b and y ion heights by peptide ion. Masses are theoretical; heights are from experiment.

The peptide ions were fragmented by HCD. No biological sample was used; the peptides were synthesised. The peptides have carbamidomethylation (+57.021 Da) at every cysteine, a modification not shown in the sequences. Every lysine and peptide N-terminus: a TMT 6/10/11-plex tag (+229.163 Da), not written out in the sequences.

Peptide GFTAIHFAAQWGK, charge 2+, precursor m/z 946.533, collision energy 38
287.192 16 b1
376.276 94 y1
428.748 15 b6++
433.297 54 y2
434.260 19 b2
535.308 41 b3
537.800 8 b8++
606.345 100 b4
619.377 50 y3
719.429 62 b5
747.435 18 y4
818.472 25 y5
856.488 39 b6
889.509 28 y6
1003.556 16 b7
1036.578 23 y7
1074.593 13 b8
1145.630 17 b9
1173.637 18 y8

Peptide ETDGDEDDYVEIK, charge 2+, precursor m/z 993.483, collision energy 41
359.213 66 b1
376.276 82 y1
460.260 23 b2
489.360 49 y2
575.287 100 b3
618.402 30 y3
632.309 12 b4
717.471 12 y4
747.336 67 b5
876.378 12 b6
880.534 16 y5
991.405 32 b7
995.561 6 y6
1106.432 92 b8
1110.588 2 y7
1239.631 1 y8
1269.496 19 b9
1368.564 7 b10
1411.679 2 y10
1497.607 5 b11

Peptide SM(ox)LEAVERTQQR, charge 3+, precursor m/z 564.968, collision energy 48
175.119 100 y1
303.178 14 y2
317.202 43 b1
344.696 33 y5++
409.217 4 y6++
431.236 21 y3
458.752 4 y7++
464.238 26 b2
494.270 40 y8++
532.284 47 y4
558.791 9 y9++
577.322 11 b3
615.333 13 y10++
688.385 2 y5
706.364 9 b4
777.401 3 b5
916.496 1 y7

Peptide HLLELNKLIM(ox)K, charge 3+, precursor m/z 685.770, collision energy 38
367.229 80 b1
376.276 100 y1
480.313 53 b2
523.311 7 y2
593.397 27 b3
636.395 7 y3
653.916 47 b7++
667.436 13 y7++
710.458 47 b8++
722.440 27 b4
767.000 27 b9++
788.499 7 y9++
835.524 7 b5
845.041 13 y10++

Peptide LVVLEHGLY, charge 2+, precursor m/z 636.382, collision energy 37
182.081 8 y1
295.165 2 y2
343.254 17 b1
442.323 34 b2
460.792 92 b6++
489.303 100 b7++
541.391 56 b3
545.845 6 b8++
654.475 46 b4
783.518 98 b5
920.577 1 b6

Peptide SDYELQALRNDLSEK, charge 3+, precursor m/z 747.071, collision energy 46
253.163 9 y2++
317.202 16 b1
376.276 60 y1
432.229 68 b2
505.318 15 y2
592.350 23 y3
595.292 28 b3
602.348 4 y8++
653.354 4 b9++
705.434 17 y4
724.335 100 b4
758.438 4 y11++
767.889 7 b11++
820.461 5 y5
837.419 31 b5
934.504 8 y6
965.478 26 b6
1036.515 13 b7
1149.599 4 b8

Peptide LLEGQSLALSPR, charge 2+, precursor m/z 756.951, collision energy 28
175.119 12 y1
272.172 24 y2
343.254 100 b1
359.204 21 y3
456.338 55 b2
472.288 8 y4
543.325 10 y5
585.381 70 b3
642.402 10 b4
656.409 8 y6
743.441 13 y7
770.461 16 b5
857.493 20 b6
871.500 6 y8
928.521 64 y9
970.577 14 b7
1041.614 33 b8
1057.564 50 y10
1154.698 31 b9
1170.648 73 y11
1241.730 30 b10

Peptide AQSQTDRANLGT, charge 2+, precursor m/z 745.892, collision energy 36
301.207 13 b1
429.266 8 b2
508.770 7 b7++
516.298 3 b3
544.288 1 b8++
601.310 8 b9++
631.352 12 y6
644.357 8 b4
657.852 4 b10++
686.363 6 b11++
745.404 7 b5
746.379 100 y7
847.427 1 y8
860.431 7 b6
1062.517 3 y10
1190.576 2 y11

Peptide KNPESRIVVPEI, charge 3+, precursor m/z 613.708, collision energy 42
132.102 27 y1
261.145 14 y2
294.218 31 b1++
351.239 56 b2++
358.197 75 y3
464.287 58 b4++
507.803 31 b5++
556.334 12 y5
585.853 98 b6++
587.428 20 b1
642.395 71 b7++
669.418 15 y6
691.930 100 b8++
701.471 19 b2
741.464 29 b9++
854.512 5 b11++
912.551 15 y8
927.566 12 b4
1014.598 3 b5
1138.647 14 y10
1252.690 7 y11